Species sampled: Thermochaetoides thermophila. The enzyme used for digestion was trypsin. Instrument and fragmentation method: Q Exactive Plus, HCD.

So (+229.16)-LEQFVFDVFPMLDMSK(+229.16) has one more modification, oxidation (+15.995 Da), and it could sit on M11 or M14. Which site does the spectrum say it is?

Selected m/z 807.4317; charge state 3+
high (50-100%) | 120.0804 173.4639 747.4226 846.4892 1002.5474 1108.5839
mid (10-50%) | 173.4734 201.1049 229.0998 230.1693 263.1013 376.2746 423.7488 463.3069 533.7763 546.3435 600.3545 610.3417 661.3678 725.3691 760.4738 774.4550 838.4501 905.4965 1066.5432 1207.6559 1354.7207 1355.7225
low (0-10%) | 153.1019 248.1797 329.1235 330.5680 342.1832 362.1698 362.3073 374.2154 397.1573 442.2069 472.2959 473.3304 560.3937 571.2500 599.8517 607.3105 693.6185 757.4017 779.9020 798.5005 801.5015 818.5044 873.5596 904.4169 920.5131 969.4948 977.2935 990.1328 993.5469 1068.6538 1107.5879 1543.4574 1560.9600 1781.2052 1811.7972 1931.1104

Judged by y3 at 610.3417, y4 at 725.3691 and y5 at 838.4501, the fit is to M14 and not to M11. The modified residue is M14: (+229.16)-LEQFVFDVFPMLDM(+15.99)SK(+229.16).

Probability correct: 90%
Assigned peaks: y1 376.2746 | y2 463.3069 | y3 610.3417 | y4 725.3691 | y5 838.4501 | y6 969.4948 | y7 1066.5432 | y7²⁺ 533.7763 | y8²⁺ 607.3105 | b2 472.2959 | b3 600.3545 | b4 747.4226 | b5 846.4892 | b7 1108.5839 | b8 1207.6559 | b9 1354.7207 | y3-CH4SO 546.3435 | y4-CH4SO 661.3678 | y5-CH4SO 774.4550 | y6-CH4SO 905.4965 | y7-CH4SO 1002.5474 | internal-PM-CO 201.1049 | internal-PM 229.0998 | internal-FD 263.1013 | internal-PML 342.1832 | internal-VFD 362.1698 | immonium F 120.0804 | intact tag 230.1693 | b9+i 1355.7225